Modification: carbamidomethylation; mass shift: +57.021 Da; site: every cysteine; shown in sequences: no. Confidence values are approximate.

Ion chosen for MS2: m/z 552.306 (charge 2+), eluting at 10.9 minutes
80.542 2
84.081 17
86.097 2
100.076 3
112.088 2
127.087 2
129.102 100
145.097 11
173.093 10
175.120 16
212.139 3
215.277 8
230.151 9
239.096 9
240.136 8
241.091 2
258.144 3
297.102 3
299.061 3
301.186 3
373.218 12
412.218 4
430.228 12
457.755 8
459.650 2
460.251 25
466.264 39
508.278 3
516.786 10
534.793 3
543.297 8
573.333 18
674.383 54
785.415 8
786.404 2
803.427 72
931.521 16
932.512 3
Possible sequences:
1. ATKETLSPTR (99%)
Mods: none
Molecular formula: C46H82N14O17
Monoisotopic mass: 1102.5982 Da
Bond coverage: 8 of 9
From protein: Trigger factor (tig, Q0RPH4)
Residues: 3-12
Taxon: Frankia alni
Assignments: 84.081 immonium K-NH3; 86.097 immonium L/I; 112.088 immonium R-NH3; 145.097 a2; 173.093 b2; 175.120 y1; 212.139 int TK-H2O; 230.151 int TK; 240.136 int KE-H2O; 258.144 int KE; 301.186 b3; 373.218 y3; 412.218 b4-H2O; 430.228 b4; 457.755 y8-NH3²⁺; 460.251 y4; 466.264 y8²⁺; 508.278 y9-NH3²⁺; 516.786 y9²⁺; 543.297 prec-H2O²⁺; 573.333 y5; 674.383 y6; 785.415 y7-H2O; 786.404 y7-NH3; 803.427 y7; 931.521 y8

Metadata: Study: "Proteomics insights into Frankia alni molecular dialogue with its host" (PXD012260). The origin of the sample is Frankia alni ACN14a. Sample conditions: strain: ACN14a. Protease for the digest: trypsin. Data were collected on Q Exactive.